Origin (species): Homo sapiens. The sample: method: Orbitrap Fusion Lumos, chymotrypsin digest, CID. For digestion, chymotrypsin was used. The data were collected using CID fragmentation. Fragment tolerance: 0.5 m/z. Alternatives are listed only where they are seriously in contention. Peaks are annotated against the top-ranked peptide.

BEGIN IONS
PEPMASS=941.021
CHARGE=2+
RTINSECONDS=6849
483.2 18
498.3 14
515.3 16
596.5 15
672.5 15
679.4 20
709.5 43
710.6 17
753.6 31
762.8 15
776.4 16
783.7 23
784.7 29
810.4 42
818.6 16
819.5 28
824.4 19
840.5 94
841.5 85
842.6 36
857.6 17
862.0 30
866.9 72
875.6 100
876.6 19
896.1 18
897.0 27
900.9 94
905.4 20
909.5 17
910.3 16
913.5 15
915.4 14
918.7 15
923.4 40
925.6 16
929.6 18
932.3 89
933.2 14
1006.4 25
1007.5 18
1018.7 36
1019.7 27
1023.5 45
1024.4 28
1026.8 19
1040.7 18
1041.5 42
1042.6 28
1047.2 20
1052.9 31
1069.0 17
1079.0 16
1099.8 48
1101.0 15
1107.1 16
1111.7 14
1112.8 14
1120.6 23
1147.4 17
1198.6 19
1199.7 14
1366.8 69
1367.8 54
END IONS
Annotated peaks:
m/z 672.5: y6
m/z 840.5: y8 +PA
m/z 1040.7: y10 +SL
m/z 1111.7: y11 +A
m/z 1198.6: y12 +S
m/z 1366.8: y14 +PA
m/z 515.3: b5
m/z 1041.5: b11
m/z 875.6: b18++
m/z 498.3: b5-NH3
m/z 824.4: b9-NH3
m/z 1120.6: b12-H2O
m/z 1023.5: b11-H2O or y10-NH3
m/z 932.3: prec-H2O++
m/z 1042.6: b11 M+1
m/z 1199.7: y12 M+1
m/z 1367.8: y14 M+1
Rank 1: QASDLPASASLPAKADLLL 99%
Chemical formula: C83H141N21O28 | Explained intensity: 35% | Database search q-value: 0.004 | Protein: Amino acid transporter heavy chain SLC3A2 (SLC3A2, P08195) | Position in protein: 579-597 | Organism: Homo sapiens | Neutral mass: 1880.027 Da | Residues the ladder does not order: Q1-L5, P6-A7, S10-L11, P12-A13, K14-L18